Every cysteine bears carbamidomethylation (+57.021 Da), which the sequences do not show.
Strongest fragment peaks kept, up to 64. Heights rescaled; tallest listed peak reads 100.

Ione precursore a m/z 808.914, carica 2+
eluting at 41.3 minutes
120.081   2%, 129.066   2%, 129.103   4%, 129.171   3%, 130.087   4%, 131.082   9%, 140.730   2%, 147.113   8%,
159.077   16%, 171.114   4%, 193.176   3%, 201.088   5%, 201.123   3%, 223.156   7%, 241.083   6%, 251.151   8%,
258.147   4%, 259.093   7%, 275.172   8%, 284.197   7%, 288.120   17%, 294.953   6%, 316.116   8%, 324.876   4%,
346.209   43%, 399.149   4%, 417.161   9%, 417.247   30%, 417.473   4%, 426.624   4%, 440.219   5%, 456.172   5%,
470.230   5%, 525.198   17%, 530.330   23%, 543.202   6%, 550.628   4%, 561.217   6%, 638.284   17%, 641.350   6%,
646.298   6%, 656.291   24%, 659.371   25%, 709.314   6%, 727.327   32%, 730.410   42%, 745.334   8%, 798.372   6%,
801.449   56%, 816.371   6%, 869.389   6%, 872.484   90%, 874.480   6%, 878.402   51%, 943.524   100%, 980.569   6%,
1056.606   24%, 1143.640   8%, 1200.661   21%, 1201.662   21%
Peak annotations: {"147.113": "y1", "275.172": "y2", "346.209": "y3", "417.247": "y4", "530.330": "y5", "659.371": "y6", "730.410": "y7", "801.449": "y8", "872.484": "y9", "943.524": "y10", "1056.606": "y11", "1143.640": "y12", "1200.661": "y13", "159.077": "b2", "288.120": "b3", "417.161": "b4", "561.217": "b6", "745.334": "b8", "816.371": "b9", "129.103": "y1-18", "130.087": "y1-17", "258.147": "y2-17", "399.149": "b4-18", "456.172": "b5-18", "543.202": "b6-18", "656.291": "b7-18", "727.327": "b8-18", "798.372": "b9-18", "131.082": "a2", "201.088": "int AE", "201.123": "int SL", "241.083": "int EE-18", "259.093": "int EE", "316.116": "int EEG", "1201.662": "y13 isotope"}
Putative peptide: SAEEGSLAAAAELAAQK
Certainty: firm, 99%
Mods: none
Formula: C67H113N19O27
Matched intensity: 78%
Cleavages seen: 15 of 16
Residues the ladder does not order: S1-A2

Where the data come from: Sample: Homo sapiens. How were the ions fragmented? By HCD.